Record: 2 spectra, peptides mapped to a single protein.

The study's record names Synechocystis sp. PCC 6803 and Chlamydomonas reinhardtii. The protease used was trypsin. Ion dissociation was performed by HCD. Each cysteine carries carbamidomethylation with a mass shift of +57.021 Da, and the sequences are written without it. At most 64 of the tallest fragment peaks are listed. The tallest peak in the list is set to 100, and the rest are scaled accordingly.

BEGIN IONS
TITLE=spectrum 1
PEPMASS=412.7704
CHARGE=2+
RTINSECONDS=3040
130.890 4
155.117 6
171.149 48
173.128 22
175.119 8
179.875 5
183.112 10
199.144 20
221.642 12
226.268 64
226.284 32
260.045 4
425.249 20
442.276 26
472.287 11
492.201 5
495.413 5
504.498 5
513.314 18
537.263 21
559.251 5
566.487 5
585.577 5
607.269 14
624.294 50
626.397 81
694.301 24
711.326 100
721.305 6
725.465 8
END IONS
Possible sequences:
1. VVLAPGIR (confident, 99%)
Matched peaks:
| m/z | ion |
|---|---|
| 175.119 | y1 +R |
| 442.276 | y4 +PGI |
| 221.642 | y4 2+ |
| 513.314 | y5 +A |
| 626.397 | y6 +L |
| 725.465 | y7 +V |
| 199.144 | b2 +VV |
| 425.249 | y4-NH3 |
| 171.149 | a2 |

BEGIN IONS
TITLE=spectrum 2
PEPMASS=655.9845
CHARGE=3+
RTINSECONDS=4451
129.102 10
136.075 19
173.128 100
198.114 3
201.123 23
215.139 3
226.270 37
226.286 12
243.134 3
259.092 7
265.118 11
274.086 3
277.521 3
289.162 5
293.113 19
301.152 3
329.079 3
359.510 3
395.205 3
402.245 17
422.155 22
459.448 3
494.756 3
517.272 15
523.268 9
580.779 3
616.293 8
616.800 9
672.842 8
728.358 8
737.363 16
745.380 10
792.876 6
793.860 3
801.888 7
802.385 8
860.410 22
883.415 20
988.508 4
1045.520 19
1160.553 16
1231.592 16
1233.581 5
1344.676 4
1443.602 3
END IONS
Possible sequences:
1. TVYEEIADGKDEVDLGGR (confident, 99%)
Matched peaks:
| m/z | ion |
|---|---|
| 289.162 | y3 +GGR |
| 402.245 | y4 +L |
| 517.272 | y5 +D |
| 745.380 | y7 +EV |
| 860.410 | y8 +D |
| 988.508 | y9 +K |
| 494.756 | y9 2+ |
| 1045.520 | y10 +G |
| 523.268 | y10 2+ |
| 1160.553 | y11 +D |
| 580.779 | y11 2+ |
| 1231.592 | y12 +A |
| 616.293 | y12 2+ |
| 1344.676 | y13 +I |
| 672.842 | y13 2+ |
| 737.363 | y14 2+ +E |
| 801.888 | y15 2+ +E |
| 883.415 | y16 2+ +Y |
| 201.123 | b2 +TV |
| 728.358 | y7-NH3 |
| 792.876 | y15-H2O 2+ |
| 173.128 | a2 |
| 215.139 | internal EI-CO |
| 243.134 | internal EI |
| 259.092 | internal EE |
| 265.118 | internal YE-CO |
| 293.113 | internal YE |
| 301.152 | internal DGK |
| 422.155 | internal YEE |
| 136.075 | Imm-Y |
| 616.800 | y12 2+ isotope |
| 802.385 | y15 2+ isotope |

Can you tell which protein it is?
ABC transporter domain-containing protein (CHLRE_07g335400v5, A8JCJ9, Chlamydomonas reinhardtii).

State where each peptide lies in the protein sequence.
VVLAPGIR (154-161), TVYEEIADGKDEVDLGGR (496-513).

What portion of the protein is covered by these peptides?
Covered: 26 of 647 residues = 4%.